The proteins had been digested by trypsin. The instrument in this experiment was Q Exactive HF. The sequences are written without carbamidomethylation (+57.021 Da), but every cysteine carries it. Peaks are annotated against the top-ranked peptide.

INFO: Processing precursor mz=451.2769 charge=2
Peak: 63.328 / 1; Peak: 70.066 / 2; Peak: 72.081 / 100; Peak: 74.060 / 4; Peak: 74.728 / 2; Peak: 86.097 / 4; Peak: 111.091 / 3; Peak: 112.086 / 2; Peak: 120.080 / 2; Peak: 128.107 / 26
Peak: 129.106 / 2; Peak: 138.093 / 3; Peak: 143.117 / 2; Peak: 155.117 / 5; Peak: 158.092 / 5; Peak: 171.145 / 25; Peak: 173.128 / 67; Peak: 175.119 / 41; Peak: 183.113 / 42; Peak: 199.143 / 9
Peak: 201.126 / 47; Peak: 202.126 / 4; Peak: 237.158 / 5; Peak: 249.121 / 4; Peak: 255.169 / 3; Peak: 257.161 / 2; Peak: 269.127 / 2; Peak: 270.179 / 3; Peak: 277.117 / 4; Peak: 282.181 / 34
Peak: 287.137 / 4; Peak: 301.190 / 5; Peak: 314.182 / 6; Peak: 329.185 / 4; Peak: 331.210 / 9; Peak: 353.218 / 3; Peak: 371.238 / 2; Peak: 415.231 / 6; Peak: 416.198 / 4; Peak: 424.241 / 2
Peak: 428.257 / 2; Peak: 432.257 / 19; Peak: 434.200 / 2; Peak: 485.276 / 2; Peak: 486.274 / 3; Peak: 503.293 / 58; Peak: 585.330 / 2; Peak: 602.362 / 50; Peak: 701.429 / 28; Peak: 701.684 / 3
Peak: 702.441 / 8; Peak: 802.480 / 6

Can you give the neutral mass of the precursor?
Using (m/z − 1.00728) × 2, the mass is 900.539 Da.

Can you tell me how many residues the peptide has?
Peptide length = 9 residues.

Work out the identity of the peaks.
175.12: y1+ +R | 331.21: y3+ +GV | 432.26: y4+ +T | 503.29: y5+ +A | 602.36: y6+ +V | 701.43: y7+ +V | 802.48: y8+ +T | 201.13: b2+ +VT | 158.09: y1-NH3+ | 257.16: y2-NH3+ | 314.18: y3-NH3+ | 415.23: y4-NH3+ | 585.33: y6-NH3+ | 183.11: b2-H2O+ | 282.18: b3-H2O+ | 173.13: a2+ | 199.14: int. VV | 329.19: int. VATG | 72.08: imm V | 74.06: imm T | 112.09: imm R-NH3

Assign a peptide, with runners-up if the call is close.
1) VTVVATGVR - 99%

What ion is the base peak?
Identity of m/z 72.081: imm V - the immonium ion of valine.

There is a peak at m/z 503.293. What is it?
The m/z 503.293 peak is y5+, meaning the last 5 residues (ATGVR), charge 1+.

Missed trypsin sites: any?
No site was missed.